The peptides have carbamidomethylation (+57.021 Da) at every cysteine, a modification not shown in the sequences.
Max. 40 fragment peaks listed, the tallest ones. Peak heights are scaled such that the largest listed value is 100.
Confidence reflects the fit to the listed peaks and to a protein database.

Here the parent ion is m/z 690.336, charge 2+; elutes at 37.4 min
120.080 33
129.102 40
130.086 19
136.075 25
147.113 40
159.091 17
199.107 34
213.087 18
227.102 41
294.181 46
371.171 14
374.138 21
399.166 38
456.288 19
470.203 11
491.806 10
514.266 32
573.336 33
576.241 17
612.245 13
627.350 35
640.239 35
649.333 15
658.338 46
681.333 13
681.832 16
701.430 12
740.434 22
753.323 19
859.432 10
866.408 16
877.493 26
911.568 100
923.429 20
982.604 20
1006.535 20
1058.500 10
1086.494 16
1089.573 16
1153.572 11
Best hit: (+26)-EAM(ox)EHILGYFK [0.90]
PTMs: an acetaldehyde adduct on the N-terminus and oxidation on M3
Bond coverage: 9 of 10
Observed mass: 1378.657 Da
Fragment ions: {"immonium F": 120.080, "y1-H2O": 129.102, "y1-NH3": 130.086, "immonium Y": 136.075, "y1": 147.113, "a2": 199.107, "b2": 227.102, "y2": 294.181, "b3": 374.138, "y4": 514.266, "b5-CH4SO": 576.241, "a5": 612.245, "y5": 627.350, "b5": 640.239, "precursor-CH4SO 2+": 658.338, "precursor-H2O 2+": 681.333, "precursor-H2O 2+ M+1": 681.832, "y6": 740.434, "b6": 753.323, "b8-CH4SO": 859.432, "b7": 866.408, "y7": 877.493, "b8": 923.429, "y8": 1006.535, "a9": 1058.500, "b9": 1086.494, "y9-CH4SO": 1089.573, "y9": 1153.572}

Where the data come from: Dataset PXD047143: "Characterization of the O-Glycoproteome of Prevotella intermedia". This one is from Prevotella intermedia ATCC 25611 = DSM 20706. Sample details: strain: ATCC 25611. Digestion: trypsin. Acquisition was done on Orbitrap Fusion Lumos.